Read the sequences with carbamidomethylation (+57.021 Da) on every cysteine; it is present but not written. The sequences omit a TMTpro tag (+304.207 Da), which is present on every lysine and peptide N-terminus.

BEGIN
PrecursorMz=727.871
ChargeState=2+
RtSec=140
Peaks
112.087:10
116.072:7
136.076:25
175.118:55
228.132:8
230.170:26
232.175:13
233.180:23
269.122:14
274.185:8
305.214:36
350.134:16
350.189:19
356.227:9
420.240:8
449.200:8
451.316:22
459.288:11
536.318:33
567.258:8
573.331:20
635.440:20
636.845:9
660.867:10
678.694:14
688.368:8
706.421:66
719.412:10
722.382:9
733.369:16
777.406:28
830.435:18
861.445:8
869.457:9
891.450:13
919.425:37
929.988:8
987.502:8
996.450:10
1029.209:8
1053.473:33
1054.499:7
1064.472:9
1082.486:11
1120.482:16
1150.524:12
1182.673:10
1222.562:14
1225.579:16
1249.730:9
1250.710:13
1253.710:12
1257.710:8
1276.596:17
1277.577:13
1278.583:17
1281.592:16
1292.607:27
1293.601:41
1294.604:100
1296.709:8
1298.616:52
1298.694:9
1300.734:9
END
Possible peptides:
- PGNCGEYVVR (very strong, 99%)
Modified residues: only the fixed ones | Calculated mass: 1453.7308 Da | Intensity explained: 30% | From protein: Collagen alpha-1(XXVIII) chain (COL28A1, Q2UY09) | Protein positions: 1078-1087 | Organism: Homo sapiens | Residues whose order the peaks leave open: G5-E6
Fragment annotation: 175.12 -> y1 | 919.43 -> b6 | 305.21 -> intact tag | 536.32 -> y4 | 1053.47 -> y9 | 136.08 -> Y immonium | 573.33 -> b3 | 350.13 -> internal-GEY | 459.29 -> b2 | 1082.49 -> b7 | 112.09 -> R-NH3 immonium | 996.45 -> y8 | 1064.47 -> b7-H2O | 722.38 -> y6 | 356.23 -> y3-NH3 | 274.19 -> y2 | 449.20 -> internal-GEYV | 1054.50 -> a7

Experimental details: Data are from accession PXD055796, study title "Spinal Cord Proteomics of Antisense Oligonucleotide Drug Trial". Organism of origin: Homo sapiens. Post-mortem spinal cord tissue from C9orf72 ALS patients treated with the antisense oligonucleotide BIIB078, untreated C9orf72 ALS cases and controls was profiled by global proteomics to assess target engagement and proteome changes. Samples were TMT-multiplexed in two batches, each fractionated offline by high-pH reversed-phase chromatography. Conditions of this sample: run type: fraction series; material: spinal cord tissue; extract: high-pH reversed-phase peptide fraction; fraction: 57. Proteolysis: trypsin. Fragment spectra were generated by HCD and measured on Orbitrap Astral.